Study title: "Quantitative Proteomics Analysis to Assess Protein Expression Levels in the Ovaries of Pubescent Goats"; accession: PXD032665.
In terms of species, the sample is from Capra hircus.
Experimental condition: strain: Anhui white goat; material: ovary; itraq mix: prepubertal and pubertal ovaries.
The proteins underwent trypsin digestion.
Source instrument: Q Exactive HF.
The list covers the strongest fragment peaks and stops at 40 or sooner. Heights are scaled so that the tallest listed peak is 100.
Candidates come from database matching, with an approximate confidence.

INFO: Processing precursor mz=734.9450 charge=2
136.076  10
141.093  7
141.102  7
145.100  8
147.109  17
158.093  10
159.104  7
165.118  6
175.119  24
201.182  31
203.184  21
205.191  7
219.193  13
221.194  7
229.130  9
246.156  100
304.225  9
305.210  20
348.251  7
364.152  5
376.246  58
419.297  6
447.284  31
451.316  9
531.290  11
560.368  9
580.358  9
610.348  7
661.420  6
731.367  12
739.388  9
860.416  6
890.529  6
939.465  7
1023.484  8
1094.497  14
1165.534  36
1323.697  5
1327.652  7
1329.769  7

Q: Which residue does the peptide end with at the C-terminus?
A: Lysine [K].

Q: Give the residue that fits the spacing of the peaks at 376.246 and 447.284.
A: That is a gap of 71.038, so it matches alanine (A) (residue mass 71.037).

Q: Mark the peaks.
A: y1 at 451.316, y2 at 580.358, b1 at 376.246, b2 at 447.284, b3 at 560.368, b4 at 661.420, a1 at 348.251, cleaved tag at 305.210

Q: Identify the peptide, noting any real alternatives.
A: (itraq8)-AALTIDEK(itraq8)
Posterior probability: 99%
Looks chimeric with: (itraq8)-AAYEAELGDAR (2+, m/z 735.38): y1 at 175.119, y2 at 246.156, b3 at 610.348, y7 at 731.367, b4 at 739.388, b6 at 939.465